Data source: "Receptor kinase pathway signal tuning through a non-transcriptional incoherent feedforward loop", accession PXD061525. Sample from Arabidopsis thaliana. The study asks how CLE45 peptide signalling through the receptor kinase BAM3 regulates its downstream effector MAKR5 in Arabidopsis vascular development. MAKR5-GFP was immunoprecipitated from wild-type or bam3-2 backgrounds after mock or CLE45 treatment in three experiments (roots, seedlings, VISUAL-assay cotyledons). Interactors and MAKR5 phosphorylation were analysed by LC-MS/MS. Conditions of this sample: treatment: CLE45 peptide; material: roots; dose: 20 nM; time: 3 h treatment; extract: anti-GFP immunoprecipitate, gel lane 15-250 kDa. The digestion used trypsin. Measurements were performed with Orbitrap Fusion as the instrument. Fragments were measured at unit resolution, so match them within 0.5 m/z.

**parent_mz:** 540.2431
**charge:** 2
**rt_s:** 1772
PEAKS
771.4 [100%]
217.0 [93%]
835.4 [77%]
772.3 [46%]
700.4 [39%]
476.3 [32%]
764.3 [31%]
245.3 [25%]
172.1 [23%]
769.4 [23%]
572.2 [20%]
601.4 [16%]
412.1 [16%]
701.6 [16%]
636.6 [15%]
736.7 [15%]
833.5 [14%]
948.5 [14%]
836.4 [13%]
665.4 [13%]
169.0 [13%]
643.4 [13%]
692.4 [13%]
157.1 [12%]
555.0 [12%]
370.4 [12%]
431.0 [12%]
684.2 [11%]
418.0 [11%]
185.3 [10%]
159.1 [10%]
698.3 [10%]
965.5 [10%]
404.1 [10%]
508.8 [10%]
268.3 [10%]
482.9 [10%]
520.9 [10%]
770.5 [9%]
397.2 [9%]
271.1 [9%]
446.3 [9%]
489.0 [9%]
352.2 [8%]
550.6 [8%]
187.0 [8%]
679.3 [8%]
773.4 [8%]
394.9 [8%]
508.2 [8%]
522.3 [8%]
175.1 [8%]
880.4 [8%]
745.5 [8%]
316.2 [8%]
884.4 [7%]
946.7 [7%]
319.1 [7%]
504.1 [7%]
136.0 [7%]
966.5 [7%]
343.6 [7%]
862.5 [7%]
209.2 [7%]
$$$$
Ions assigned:
175.1: y1
476.3: y4
636.6: y5
319.1: y5++
764.3: y7
835.4: y8
948.5: y9
245.3: b2
316.2: b3
157.1: y1-H2O
217.0: a2
836.4: y8 iso1
Peptide candidates:
1. MLAGAC[+57.0215]PM[+15.9949]GR (confidence 99%)
Calculated monoisotopic mass: 1078.4722 Da | Matched intensity: 32% | Cleavages seen: 6 of 9